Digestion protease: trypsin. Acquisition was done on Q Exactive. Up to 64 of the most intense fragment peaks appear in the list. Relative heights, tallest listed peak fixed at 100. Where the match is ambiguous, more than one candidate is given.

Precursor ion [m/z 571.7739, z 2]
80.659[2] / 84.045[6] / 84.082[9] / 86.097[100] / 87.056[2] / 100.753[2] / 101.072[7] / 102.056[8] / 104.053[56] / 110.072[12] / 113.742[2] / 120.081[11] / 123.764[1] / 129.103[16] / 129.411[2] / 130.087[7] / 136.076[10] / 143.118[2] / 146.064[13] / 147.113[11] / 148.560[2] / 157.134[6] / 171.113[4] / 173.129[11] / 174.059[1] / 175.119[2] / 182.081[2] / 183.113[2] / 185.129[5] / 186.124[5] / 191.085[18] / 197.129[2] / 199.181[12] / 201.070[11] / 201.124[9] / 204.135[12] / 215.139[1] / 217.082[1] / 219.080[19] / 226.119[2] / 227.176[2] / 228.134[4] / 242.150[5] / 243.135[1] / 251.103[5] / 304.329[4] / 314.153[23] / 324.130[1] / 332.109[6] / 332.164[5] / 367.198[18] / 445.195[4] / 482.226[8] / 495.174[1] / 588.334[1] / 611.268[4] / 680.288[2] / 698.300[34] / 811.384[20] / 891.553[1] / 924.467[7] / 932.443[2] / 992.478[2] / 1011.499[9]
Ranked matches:
#1 MSLLSEDYGK (prob. 0.99)
Modifications: none; Molecular formula: C49H79N11O18S; Theoretical neutral mass: 1141.5325 Da; Mass error: +0.6 ppm; Share of listed intensity explained: 81%; Bonds covered: 9 of 9; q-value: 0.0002; Observed mass: 1141.533 Da
Fragment annotation: 84.045: imm(E-H2O), 84.082: imm(K-NH3), 86.097: imm(L/I), 102.056: imm(E), 104.053: imm(M), 129.103: y1-H2O, 130.087: y1-NH3, 136.076: imm(Y), 147.113: y1, 173.129: int(SL-CO), 183.113: int(SL-H2O), 186.124: y2-H2O, 191.085: a2, 199.181: int(LL-CO), 201.070: b2-H2O, 201.124: int(SL), 204.135: y2, 217.082: int(SE), 219.080: b2, 227.176: int(LL), 314.153: b3-H2O, 332.109: int(SED), 332.164: b3, 367.198: y3, 445.195: int(LSED), 482.226: y4, 495.174: int(SEDY), 611.268: y5, 680.288: y6-H2O, 698.300: y6, 811.384: y7, 924.467: y8, 1011.499: y9